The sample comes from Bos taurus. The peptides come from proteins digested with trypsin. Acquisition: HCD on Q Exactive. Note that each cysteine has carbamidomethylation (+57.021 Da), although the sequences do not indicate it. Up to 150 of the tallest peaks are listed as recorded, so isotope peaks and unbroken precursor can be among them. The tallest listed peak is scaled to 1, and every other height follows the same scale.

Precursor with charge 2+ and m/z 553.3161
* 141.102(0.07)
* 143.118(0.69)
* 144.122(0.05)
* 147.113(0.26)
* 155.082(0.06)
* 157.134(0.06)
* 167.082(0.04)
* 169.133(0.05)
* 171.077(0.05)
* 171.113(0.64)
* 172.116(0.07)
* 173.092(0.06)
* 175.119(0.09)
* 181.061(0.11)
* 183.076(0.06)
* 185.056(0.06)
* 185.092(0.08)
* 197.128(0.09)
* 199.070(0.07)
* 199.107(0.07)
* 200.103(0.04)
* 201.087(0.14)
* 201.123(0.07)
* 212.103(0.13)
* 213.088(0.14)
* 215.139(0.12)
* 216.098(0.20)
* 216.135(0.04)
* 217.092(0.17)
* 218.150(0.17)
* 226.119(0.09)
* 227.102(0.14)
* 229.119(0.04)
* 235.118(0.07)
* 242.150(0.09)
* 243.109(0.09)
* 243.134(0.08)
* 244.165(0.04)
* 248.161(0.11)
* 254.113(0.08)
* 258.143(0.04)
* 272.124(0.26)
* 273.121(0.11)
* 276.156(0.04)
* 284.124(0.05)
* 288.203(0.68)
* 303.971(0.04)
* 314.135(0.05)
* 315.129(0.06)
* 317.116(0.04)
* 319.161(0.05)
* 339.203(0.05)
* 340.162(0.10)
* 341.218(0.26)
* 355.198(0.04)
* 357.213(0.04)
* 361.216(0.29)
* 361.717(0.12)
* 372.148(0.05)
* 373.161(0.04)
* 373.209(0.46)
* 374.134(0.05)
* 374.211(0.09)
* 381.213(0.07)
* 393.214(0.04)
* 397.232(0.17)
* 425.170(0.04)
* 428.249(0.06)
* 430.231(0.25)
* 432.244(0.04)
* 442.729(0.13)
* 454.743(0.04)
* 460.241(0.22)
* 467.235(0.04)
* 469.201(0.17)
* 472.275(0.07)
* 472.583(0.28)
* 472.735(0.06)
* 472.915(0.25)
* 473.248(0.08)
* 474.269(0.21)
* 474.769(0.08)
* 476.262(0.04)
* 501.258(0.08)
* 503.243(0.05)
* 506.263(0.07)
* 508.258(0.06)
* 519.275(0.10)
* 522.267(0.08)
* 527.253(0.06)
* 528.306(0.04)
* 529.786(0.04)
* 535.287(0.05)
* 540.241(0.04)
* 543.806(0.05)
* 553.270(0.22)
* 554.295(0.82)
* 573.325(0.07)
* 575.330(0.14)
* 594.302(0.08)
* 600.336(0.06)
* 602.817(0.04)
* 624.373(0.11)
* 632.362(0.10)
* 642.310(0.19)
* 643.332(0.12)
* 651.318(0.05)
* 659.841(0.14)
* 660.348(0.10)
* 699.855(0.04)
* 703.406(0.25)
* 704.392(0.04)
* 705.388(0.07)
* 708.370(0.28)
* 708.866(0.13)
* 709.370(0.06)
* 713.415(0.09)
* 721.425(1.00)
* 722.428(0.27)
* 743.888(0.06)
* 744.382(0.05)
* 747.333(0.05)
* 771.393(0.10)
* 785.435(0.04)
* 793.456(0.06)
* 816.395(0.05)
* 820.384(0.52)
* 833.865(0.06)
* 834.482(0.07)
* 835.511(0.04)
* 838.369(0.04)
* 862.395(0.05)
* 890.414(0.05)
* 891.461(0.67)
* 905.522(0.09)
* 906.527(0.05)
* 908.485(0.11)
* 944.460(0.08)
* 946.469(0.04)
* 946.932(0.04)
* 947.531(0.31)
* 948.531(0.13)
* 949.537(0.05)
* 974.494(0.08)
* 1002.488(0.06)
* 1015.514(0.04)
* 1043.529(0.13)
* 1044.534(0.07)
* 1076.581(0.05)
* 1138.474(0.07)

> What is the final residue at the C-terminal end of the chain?
Lysine, symbol K.

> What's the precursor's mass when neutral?
1104.618 Da, obtained as 2 × (m/z − 1.00728).

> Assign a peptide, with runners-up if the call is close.
1) EAALPPVSPPK (firm)

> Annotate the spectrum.
721.425 y7, 361.216 y7^2+, 722.428 y7 M+1, 341.218 y3, 272.124 b3, 147.113 y1, 201.087 b2, 361.717 y7^2+ M+1, 624.373 y6, 254.113 b3-H2O, 183.076 b2-H2O, 173.092 a2, 428.249 y4, 704.392 y7-NH3, 244.165 y2

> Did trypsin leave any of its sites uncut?
It has none.

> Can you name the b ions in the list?
b2 and b3.

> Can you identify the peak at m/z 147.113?
The m/z 147.113 peak is y1, meaning the last residue (K), charge 1+.